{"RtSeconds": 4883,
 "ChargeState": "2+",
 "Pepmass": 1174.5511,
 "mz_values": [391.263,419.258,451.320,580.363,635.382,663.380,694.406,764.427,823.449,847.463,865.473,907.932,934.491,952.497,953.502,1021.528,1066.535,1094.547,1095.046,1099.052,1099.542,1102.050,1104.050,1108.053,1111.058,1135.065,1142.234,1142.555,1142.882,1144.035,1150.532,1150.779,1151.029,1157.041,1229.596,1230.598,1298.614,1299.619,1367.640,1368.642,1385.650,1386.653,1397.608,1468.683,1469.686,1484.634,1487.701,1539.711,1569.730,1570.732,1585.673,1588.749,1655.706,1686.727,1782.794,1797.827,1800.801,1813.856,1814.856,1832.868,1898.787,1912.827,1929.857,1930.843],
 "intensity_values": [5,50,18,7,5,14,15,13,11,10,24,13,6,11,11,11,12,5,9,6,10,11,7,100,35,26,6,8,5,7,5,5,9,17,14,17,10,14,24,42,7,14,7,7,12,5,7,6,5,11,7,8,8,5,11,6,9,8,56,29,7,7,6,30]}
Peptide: [TMTpro]-NPFTTSS[Phospho]YNEENEK[TMTpro]
Est. probability: 70%
Close rivals: [TMTpro]-NPFTTS[Phospho]SYNEENEK[TMTpro] - 25%
Neutral mass: 2347.088 Da
Fragment ions, taking the likeliest candidate:
- 391.263: a1
- 419.258: b1
- 451.320: y1
- 580.363: y2
- 635.382: a3
- 663.380: b3
- 694.406: y3
- 764.427: b4
- 823.449: y4
- 847.463: b5-H2O
- 865.473: b5
- 934.491: b6-H2O
- 1021.528: b7-H3PO4
- 1066.535: y6
- 1229.596: y7
- 1230.598: y7 iso1
- 1385.650: y9-H3PO4
- 1912.827: y13-NH3
- 1929.857: y13

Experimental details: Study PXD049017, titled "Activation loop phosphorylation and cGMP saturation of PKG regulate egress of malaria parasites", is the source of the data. The sample analysed here came from Plasmodium falciparum 3D7. Recorded for this sample: strain: 3D7; material: schizonts; treatment: compound 2 for 2 h then washout for 15 min; extract: phosphopeptides (SMOAC TiO2 and Fe-NTA), high pH reversed-phase fraction; tmt mix: PKG-GFP control, pkg T695A and pkg T695E lines (rapamycin treated), 3 biological x 2 technical replicates; fraction: 4. Proteins were subjected to digestion with trypsin. Instrument: Orbitrap Eclipse, CID.